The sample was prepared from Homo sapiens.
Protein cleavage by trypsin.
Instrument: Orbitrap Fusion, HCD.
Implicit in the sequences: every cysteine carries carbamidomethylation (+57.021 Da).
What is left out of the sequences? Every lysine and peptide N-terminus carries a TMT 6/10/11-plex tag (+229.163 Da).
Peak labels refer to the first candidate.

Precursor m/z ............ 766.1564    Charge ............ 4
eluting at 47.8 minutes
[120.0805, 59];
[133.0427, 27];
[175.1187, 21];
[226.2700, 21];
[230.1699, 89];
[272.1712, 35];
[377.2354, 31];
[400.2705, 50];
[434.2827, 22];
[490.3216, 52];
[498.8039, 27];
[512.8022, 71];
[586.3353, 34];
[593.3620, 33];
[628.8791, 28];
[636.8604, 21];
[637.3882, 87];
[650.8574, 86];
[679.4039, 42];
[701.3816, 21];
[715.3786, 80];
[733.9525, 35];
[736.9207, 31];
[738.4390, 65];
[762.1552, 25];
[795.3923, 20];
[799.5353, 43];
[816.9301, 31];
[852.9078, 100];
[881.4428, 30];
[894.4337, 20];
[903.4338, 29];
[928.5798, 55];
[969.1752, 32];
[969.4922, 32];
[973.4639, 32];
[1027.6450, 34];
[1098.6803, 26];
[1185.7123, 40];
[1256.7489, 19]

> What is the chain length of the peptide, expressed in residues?
Its length is 23 residues.

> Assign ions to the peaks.
120.0805 = immonium F | 133.0427 = immonium C(cam) | 175.1187 = y_1 | 230.1699 = tag ion | 272.1712 = y_2 | 400.2705 = y_5^2 | 512.8022 = b_7^2 | 586.3353 = b_8^2 | 593.3620 = y_9^2 | 628.8791 = y_10^2 | 650.8574 = b_9^2 | 679.4039 = y_11^2 | 715.3786 = b_10^2 | 736.9207 = y_12^2 | 795.3923 = b_11^2 | 799.5353 = y_5 | 816.9301 = y_13^2 | 852.9078 = b_12^2 | 894.4337 = b_13-18^2 | 903.4338 = b_13^2 | 928.5798 = y_6 | 973.4639 = b_15-18^2 | 1027.6450 = y_7 | 1098.6803 = y_8 | 1185.7123 = y_9 | 1256.7489 = y_10

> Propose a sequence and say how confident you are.
ERPGLIEFEECDTASAVEGIKPR
Est. probability: 99%

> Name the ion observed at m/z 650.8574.
Identity of m/z 650.8574: b_9^2 - the first 9 residues (ERPGLIEFE), charge 2+.